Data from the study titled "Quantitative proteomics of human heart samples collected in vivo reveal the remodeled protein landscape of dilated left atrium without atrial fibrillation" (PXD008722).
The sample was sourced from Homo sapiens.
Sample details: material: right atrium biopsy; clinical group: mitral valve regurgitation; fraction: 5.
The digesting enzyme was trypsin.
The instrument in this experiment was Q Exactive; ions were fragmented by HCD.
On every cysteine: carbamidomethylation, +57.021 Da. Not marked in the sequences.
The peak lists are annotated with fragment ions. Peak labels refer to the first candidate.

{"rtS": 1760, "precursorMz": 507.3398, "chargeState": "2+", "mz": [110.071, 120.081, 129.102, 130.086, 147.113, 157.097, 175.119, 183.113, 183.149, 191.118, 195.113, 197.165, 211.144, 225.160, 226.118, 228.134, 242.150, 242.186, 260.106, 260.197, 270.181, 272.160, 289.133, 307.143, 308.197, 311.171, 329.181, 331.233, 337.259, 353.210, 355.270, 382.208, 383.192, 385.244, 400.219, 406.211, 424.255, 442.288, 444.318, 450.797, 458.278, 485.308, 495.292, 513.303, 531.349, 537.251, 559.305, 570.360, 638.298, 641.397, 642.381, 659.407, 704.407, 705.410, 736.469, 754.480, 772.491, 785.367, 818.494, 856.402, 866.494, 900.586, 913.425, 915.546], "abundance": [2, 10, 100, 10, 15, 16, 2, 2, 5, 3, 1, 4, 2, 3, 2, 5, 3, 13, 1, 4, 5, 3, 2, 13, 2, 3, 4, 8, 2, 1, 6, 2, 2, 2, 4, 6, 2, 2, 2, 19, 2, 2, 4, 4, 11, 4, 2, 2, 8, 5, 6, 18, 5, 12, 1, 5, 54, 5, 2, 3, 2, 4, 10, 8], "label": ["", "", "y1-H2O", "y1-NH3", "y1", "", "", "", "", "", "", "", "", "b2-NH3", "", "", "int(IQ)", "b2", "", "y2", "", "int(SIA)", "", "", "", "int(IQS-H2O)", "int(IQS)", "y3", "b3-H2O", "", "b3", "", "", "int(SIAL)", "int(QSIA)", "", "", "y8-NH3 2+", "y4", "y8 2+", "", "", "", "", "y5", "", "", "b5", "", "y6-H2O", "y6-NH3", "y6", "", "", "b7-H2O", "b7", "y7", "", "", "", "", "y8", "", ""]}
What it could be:
  LKIQSIALK: 99%
Modified residues: none | Chemical formula: C47H88N12O12 | Calculated mass: 1012.6645 Da | Mass error: +0.6 ppm | Explained intensity: 66% | Backbone bonds with an ion: 8 of 8 | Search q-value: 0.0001 | Source protein: Dystrophin (DMD, P11532) | Residues: 890-898 | Species: Homo sapiens | Precursor neutral mass: 1012.665 Da